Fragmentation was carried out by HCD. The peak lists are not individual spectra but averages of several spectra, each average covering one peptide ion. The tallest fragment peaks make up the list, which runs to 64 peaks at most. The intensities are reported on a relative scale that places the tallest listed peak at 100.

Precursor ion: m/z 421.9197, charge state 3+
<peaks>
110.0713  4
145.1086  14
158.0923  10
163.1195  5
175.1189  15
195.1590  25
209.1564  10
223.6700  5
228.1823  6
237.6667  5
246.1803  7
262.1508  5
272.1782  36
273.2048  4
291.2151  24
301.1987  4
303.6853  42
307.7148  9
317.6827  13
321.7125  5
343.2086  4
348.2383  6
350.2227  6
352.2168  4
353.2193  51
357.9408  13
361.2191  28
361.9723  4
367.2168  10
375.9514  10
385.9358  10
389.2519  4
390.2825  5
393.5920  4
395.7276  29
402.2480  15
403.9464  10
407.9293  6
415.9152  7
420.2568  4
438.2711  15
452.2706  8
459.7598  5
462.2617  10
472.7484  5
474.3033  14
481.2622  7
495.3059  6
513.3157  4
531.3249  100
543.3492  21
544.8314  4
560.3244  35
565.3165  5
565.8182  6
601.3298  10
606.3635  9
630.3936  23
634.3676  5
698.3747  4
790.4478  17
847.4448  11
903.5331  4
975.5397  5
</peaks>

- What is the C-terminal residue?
  R (arginine).

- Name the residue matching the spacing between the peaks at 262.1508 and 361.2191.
  The gap comes to 99.0683. The residue that fits is valine (V), residue mass 99.0684.

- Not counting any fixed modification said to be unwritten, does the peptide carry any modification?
  Yes. The peptide carries the following: an iTRAQ 4-plex tag on the N-terminus, an iTRAQ 4-plex tag on K1 and carbamidomethylation on C3.

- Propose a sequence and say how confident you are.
  [iTRAQ4plex]-K[iTRAQ4plex]GC[Carbamidomethyl]VGIVSR (99%)

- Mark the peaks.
  145.1086: cleaved tag
158.0923: y1-NH3+
175.1189: y1+
209.1564: b1++
237.6667: b2++
262.1508: y2+
317.6827: b3++
343.2086: y3-H2O+
361.2191: y3+
367.2168: b4++
395.7276: b5++
415.9152: precursor-H2O+++
452.2706: b6++
474.3033: y4+
513.3157: y5-H2O+
531.3249: y5+
606.3635: a3+
630.3936: y6+
790.4478: b5+
847.4448: y8+
903.5331: b6+

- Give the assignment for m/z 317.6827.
  At m/z 317.6827: b3++, corresponding to the first 3 residues (KGC), charge 2+.

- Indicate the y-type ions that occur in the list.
  y1, y2, y3, y4, y5, y6 and y8.

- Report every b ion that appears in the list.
  b1, b2, b3, b4, b5 and b6.